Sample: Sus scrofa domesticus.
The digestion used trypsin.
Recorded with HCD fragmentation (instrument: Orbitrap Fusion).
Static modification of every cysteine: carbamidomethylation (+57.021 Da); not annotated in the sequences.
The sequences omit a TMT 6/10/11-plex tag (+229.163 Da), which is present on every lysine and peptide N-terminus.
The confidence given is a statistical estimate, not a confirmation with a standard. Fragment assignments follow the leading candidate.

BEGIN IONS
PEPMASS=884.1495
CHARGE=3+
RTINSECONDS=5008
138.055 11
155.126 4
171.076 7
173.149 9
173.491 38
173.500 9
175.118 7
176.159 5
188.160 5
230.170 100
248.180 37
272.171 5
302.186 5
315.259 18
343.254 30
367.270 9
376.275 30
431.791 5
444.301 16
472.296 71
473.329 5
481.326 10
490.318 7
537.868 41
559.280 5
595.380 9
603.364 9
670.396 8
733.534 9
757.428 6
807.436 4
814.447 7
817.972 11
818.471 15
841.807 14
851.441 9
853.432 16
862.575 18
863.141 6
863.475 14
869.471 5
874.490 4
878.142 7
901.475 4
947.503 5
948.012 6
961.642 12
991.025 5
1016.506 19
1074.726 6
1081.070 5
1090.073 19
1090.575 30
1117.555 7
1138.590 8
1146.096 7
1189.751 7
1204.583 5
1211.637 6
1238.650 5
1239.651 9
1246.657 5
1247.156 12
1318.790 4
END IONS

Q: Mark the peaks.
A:
376.28,y1
733.53,y2
367.27,y2++
862.58,y3
431.79,y3++
961.64,y4
481.33,y4++
1074.73,y5
537.87,y5++
1189.75,y6
595.38,y6++
1318.79,y7
817.97,y10++
947.50,y13++
991.03,y14++
1090.07,y16++
343.25,b1
472.30,b2
670.40,b4
757.43,b5
814.45,b6
901.48,b7
1016.51,b8
1117.56,b9
1204.58,b10
1081.07,y16-H2O++
315.26,a1
444.30,a2
878.14,prec-H2O+++
230.17,whole tag
818.47,y10++ M+1
948.01,y13++ M+1
1090.58,y16++ M+1

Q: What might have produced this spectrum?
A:
- LEPTSGSDTSQEDLVEKK - 99%